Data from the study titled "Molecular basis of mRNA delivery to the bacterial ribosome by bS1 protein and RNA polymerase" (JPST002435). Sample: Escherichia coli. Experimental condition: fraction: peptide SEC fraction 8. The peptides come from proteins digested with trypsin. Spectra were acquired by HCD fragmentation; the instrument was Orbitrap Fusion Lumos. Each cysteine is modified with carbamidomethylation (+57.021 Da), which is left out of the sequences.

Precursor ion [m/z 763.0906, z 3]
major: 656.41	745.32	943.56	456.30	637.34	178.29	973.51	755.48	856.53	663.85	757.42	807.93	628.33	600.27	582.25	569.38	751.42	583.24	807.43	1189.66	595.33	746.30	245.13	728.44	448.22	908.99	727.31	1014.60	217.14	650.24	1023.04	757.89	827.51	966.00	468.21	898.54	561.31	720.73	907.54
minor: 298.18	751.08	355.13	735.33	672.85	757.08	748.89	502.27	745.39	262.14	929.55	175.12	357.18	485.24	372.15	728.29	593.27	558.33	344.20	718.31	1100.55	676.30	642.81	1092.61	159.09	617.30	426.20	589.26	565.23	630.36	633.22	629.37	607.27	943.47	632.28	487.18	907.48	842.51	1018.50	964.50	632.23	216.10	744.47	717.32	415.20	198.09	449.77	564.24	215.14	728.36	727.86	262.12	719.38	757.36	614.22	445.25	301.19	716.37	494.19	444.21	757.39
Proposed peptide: YPLALAVVACNTASTVSLPALR, probability 99%
Mods: only the fixed ones
Precursor error: +4.1 ppm
Matched intensity: 28%
Cleavages seen: 14 of 21
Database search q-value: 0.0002
Species: Escherichia coli
Measured neutral mass: 2286.250 Da
Order taken from the database: Y1-A4, C10-T12, P19-L21
Peak identities: y1 (175.12); int SLP (298.18); b4 (445.25); y4 (456.30); b5 (558.33); y5 (569.38); b6 (629.37); y6 (656.41); b7 (728.44); y7 (755.48); precursor-H2O+++ (757.08); precursor-NH3+++ (757.42); b8 (827.51); y8 (856.53); b9 (898.54); y9 (943.56); y10 (1014.60)